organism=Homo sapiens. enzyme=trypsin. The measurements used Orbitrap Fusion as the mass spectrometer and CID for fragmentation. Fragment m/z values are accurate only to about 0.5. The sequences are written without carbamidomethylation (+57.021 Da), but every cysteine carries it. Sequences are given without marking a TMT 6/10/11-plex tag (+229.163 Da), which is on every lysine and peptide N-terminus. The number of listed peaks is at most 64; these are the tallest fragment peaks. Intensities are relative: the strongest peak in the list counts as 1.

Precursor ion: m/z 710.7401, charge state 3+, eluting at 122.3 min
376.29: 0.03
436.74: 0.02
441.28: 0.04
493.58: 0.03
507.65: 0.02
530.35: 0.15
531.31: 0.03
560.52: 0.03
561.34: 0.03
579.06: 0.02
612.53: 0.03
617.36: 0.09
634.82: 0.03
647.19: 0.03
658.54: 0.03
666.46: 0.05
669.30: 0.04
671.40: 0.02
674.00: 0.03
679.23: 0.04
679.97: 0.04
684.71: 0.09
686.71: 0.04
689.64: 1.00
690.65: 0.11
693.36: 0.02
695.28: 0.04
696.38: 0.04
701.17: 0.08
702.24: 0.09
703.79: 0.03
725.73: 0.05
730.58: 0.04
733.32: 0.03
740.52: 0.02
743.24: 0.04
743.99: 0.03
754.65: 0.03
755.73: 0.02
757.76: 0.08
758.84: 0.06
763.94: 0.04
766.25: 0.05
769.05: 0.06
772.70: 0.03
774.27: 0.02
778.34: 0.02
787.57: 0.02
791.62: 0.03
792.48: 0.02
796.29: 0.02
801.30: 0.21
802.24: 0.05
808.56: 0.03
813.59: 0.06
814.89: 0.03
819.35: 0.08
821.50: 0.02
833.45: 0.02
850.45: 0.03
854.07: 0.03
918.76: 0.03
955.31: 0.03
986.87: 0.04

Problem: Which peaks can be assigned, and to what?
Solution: 376.29 = y1 +K, 530.35 = y3 +PG, 617.36 = y4 +S, 730.58 = y5 +L, 701.17 = b8^2, 801.30 = b10^2 +LS, 531.31 = y3 13C

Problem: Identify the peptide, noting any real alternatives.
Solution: FKM[+15.9949]PSFGMLSPGK (prob. 85%); or FKMPSFGM[+15.9949]LSPGK (prob. 10%)
The site of the modification is ambiguous.

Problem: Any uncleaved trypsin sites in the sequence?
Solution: missed=1; after K2.

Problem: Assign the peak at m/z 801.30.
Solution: m/z 801.30 is b10^2: the first 10 residues (FKMPSFGMLS), charge 2+.